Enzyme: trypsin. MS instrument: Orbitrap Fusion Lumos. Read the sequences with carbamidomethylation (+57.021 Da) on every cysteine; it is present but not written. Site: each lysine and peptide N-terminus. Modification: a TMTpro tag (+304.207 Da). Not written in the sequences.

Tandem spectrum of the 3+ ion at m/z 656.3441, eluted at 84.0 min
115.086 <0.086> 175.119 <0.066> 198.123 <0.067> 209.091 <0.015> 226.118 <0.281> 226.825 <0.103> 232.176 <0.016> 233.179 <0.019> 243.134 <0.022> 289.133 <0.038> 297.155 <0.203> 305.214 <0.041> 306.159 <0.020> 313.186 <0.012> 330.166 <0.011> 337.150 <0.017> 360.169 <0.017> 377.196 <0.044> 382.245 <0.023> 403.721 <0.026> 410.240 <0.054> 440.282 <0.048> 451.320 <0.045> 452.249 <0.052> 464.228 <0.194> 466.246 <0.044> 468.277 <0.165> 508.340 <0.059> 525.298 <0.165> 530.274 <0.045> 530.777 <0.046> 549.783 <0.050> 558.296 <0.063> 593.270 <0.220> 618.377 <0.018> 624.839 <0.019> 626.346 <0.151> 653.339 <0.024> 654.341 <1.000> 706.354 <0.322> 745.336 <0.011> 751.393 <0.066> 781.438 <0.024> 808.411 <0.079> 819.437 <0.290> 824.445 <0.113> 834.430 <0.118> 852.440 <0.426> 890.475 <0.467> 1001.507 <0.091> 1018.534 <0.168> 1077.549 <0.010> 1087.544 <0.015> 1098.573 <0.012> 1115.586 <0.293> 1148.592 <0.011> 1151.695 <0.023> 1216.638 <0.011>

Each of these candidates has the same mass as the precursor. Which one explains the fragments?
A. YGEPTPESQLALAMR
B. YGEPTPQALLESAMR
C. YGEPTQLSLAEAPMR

Answer: B
A count of matched b and y ions gives 12 for A, 19 for B and 10 for C.

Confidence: high
Labelled peaks:
mz,ion
175.119,y1
198.123,int. PQ-CO
226.118,int. PQ
243.134,int. LE
289.133,y2-NH3
297.155,int. PQA
305.214,whole tag
306.159,y2
313.186,int. QAL
330.166,int. LES
360.169,y3-NH3
377.196,y3
410.240,int. PQAL
440.282,a1
464.228,y4
468.277,b1
525.298,b2
549.783,y10-NH3^2+
558.296,y10^2+
593.270,y5
626.346,a3
654.341,b3
706.354,y6
751.393,b4
819.437,y7
824.445,a5
834.430,b5-H2O
852.440,b5
890.475,y8
1001.507,y9-NH3
1018.534,y9
1077.549,b7
1115.586,y10
1148.592,b8
1216.638,y11